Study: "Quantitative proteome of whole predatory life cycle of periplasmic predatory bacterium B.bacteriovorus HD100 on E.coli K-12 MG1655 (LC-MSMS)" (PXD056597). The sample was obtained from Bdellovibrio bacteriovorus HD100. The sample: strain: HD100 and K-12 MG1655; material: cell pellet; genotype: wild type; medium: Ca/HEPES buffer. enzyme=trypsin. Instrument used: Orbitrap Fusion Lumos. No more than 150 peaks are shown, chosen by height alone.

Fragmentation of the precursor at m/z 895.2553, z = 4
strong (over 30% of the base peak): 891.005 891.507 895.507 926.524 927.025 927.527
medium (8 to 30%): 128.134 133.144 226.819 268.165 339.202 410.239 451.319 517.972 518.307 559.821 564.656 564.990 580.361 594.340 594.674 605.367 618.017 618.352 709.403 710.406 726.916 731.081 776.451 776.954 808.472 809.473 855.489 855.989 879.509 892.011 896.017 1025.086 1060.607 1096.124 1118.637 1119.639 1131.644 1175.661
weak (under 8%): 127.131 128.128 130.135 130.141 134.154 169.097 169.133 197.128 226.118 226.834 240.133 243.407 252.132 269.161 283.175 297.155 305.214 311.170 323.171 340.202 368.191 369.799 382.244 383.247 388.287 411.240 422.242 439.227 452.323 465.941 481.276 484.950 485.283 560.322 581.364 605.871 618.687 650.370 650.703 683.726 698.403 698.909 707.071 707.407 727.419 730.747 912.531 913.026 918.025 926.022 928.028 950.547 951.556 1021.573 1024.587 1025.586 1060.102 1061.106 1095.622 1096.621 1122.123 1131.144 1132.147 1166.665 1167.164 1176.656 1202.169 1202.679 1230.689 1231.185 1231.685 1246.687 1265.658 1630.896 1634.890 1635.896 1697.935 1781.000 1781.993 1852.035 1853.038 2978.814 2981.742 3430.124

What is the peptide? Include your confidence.
[TMTpro]-TLEEK[TMTpro]WGVSAAAPVAAAAAGPAAAVEEK[TMTpro] (confidence 99%)

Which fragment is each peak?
[(127.131, "reporter"), (128.128, "reporter"), (128.134, "reporter"), (130.135, "reporter"), (130.141, "reporter"), (133.144, "reporter"), (134.154, "reporter"), (169.097, "internal AP"), (169.133, "internal PV-CO"), (197.128, "internal PV"), (226.118, "internal AGP"), (240.133, "internal AAP"), (268.165, "internal APV"), (297.155, "internal AAGP"), (305.214, "cleaved tag"), (311.170, "internal AAAP"), (339.202, "internal AAPV"), (340.202, "internal AAPV isotope"), (410.239, "internal PVAAA"), (411.240, "internal PVAAA isotope"), (451.319, "y1"), (452.323, "y1 isotope"), (481.276, "internal PVAAAA"), (559.821, "y8^2"), (560.322, "y8^2 isotope"), (580.361, "y2"), (581.364, "y2 isotope"), (605.367, "b5^2"), (605.871, "b5^2 isotope"), (650.370, "y11-H2O^2"), (698.403, "b6^2"), (698.909, "b6^2 isotope"), (709.403, "y3"), (710.406, "y3 isotope"), (726.916, "b7^2"), (727.419, "b7^2 isotope"), (776.451, "b8^2"), (776.954, "b8^2 isotope"), (808.472, "y4"), (809.473, "y4 isotope"), (855.489, "b10^2"), (855.989, "b10^2 isotope"), (879.509, "y5"), (891.005, "b11^2"), (891.507, "b11^2 isotope"), (892.011, "b11^2 2nd isotope"), (926.022, "y18-H2O^2"), (926.524, "b12^2"), (927.025, "b12^2 isotope"), (927.527, "b12^2 2nd isotope"), (928.028, "b12^2 3rd isotope"), (950.547, "y6"), (951.556, "y6 isotope"), (1021.573, "y7"), (1024.587, "b14^2"), (1025.086, "b14^2 isotope"), (1025.586, "b14^2 2nd isotope"), (1060.102, "b15^2"), (1060.607, "b15^2 isotope"), (1061.106, "b15^2 2nd isotope"), (1095.622, "b16^2"), (1096.124, "b16^2 isotope"), (1096.621, "b16^2 2nd isotope"), (1118.637, "y8"), (1119.639, "y8 isotope"), (1122.123, "b17-H2O^2"), (1131.144, "b17^2"), (1131.644, "b17^2 isotope"), (1132.147, "b17^2 2nd isotope"), (1166.665, "b18^2"), (1175.661, "y9"), (1176.656, "y9 isotope"), (1202.169, "b19^2"), (1202.679, "b19^2 isotope"), (1230.689, "b20^2"), (1246.687, "y10"), (1781.000, "b11"), (1781.993, "b11 isotope"), (1852.035, "b12"), (1853.038, "b12 isotope")]